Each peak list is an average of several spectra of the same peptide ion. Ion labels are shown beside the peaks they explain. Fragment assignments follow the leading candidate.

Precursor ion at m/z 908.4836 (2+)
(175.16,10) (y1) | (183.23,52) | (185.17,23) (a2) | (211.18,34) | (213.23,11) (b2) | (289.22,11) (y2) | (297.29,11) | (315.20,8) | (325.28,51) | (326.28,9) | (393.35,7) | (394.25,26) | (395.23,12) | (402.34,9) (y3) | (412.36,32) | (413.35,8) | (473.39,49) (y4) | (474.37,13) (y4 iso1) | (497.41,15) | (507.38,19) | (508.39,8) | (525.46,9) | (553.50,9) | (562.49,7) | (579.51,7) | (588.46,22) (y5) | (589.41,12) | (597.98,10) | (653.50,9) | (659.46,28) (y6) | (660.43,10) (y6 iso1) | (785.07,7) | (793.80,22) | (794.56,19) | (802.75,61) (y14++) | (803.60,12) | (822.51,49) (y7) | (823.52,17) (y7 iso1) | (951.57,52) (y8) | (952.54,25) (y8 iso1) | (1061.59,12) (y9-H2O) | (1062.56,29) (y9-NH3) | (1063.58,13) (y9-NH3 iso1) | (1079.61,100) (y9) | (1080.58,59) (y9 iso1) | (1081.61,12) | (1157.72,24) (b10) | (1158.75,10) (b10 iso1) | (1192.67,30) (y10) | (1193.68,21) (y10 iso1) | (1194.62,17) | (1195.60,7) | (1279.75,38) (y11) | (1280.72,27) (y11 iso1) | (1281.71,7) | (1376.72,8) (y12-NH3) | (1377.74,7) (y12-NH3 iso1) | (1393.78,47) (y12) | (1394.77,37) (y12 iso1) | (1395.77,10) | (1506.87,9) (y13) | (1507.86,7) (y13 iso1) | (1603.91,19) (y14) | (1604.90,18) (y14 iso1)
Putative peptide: LVPLNSIQEYADALNR [almost certain, 99%]
Elemental formula: C80H130N22O26; Calculated monoisotopic mass: 1814.9527 Da

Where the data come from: The sample originates from Zea mays. Fragmentation used: HCD. Fragment m/z values are accurate only to about 0.5.